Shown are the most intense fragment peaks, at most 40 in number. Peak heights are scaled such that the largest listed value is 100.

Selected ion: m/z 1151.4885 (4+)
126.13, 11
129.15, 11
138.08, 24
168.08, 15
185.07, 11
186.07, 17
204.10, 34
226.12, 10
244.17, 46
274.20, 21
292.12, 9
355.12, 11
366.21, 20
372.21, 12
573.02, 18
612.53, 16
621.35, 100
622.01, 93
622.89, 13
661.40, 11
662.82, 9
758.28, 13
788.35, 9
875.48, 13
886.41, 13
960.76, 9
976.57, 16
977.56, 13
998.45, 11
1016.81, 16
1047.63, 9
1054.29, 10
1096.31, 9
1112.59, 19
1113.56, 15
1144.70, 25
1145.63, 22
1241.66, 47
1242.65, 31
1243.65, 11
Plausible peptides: no confident match

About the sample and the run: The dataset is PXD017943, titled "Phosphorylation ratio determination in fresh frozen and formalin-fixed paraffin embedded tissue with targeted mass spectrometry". Organism of origin: Homo sapiens. Conditions of this sample: material: fresh frozen brain tissue; clinical group: normal brain. Instrument of acquisition: Orbitrap Fusion Lumos. Expect fragment mass errors of up to 0.5 m/z.